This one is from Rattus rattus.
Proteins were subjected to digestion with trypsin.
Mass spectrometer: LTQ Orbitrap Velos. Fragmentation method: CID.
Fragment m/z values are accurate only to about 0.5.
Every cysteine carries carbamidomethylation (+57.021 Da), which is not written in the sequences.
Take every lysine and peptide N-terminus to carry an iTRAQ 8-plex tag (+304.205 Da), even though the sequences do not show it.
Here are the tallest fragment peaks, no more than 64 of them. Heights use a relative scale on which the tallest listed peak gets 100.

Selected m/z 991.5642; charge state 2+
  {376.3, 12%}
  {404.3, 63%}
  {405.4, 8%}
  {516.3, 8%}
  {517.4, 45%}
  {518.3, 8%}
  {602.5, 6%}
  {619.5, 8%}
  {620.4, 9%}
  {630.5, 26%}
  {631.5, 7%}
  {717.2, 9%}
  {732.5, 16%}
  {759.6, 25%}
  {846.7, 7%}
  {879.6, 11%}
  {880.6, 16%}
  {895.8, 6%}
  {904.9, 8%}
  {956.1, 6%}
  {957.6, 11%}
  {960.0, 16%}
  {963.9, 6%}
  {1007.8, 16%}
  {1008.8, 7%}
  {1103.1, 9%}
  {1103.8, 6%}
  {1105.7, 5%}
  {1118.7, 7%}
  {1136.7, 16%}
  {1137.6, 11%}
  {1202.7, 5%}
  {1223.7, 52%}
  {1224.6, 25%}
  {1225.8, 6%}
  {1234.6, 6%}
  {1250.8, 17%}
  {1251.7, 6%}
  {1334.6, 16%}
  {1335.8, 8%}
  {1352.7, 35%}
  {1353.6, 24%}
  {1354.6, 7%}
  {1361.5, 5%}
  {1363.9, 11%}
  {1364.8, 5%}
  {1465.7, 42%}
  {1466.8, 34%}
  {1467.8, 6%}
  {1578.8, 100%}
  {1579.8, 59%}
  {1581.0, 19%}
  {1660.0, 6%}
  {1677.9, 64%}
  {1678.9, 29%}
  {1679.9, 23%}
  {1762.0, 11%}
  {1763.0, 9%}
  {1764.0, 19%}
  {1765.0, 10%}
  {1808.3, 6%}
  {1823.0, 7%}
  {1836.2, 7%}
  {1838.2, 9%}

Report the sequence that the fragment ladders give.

Given a precursor m/z of 991.5642 and a charge of 2+, the neutral mass equals 1981.114 Da.

y ladder from the C-terminus, baseline water + proton = 19.018:
y? 518.3: +499.3 = residues not identified by this step
y? 619.5: +101.2 = T
y? 732.5: +113.0 = L/I
y? 879.6: +147.1 = F
y? 1007.8: +128.2 = Q
y? 1136.7: +128.9 = E
y? 1223.7: +87.0 = S
y? 1352.7: +129.0 = E
y? 1465.7: +113.0 = L/I
y? 1578.8: +113.1 = L/I
Last y ion to MH+: 403.3 = V with the terminal +304.21

b fragments, read from the N-terminus, starting with one proton (1.007):
b1 404.3: +403.3 = V with the terminal +304.21
b2 517.4: +113.1 = L/I
b3 630.5: +113.1 = L/I
b4 759.6: +129.1 = E
b5 846.7: +87.1 = S
b7 1103.8: +257.1 = maybe A + W, or C(+57.02) + P, or E + Q, or R + T; order not shown
b8 1250.8: +147.0 = F
b9 1363.9: +113.1 = L/I

Combined: VLLESEQFLT[499.3 Da]. These steps give only the mass of each gap. Leu and Ile weigh the same, so both are written L.

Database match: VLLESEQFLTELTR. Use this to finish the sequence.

ELTR weighs 499.275, for the gap of 499.3.
Peptide mass: 1981.104 Da (calculated).

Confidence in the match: strong, 90%
Ion assignments:
a1	376.3
b1	404.3
b1 isotope	405.4
b2	517.4
y4	518.3
a3	602.5
y5	619.5
b3	630.5
b3 isotope	631.5
y6	732.5
b4	759.6
b5	846.7
y7	879.6
b6-H2O	957.6
y8	1007.8
y8 isotope	1008.8
b7	1103.8
y9-H2O	1118.7
y9	1136.7
y9 isotope	1137.6
y10	1223.7
y10 isotope	1224.6
b8	1250.8
b8 isotope	1251.7
y11-H2O	1334.6
y11-H2O isotope	1335.8
y11	1352.7
y11 isotope	1353.6
b9	1363.9
b9 isotope	1364.8
y12	1465.7
y12 isotope	1466.8
y13	1578.8
y13 isotope	1579.8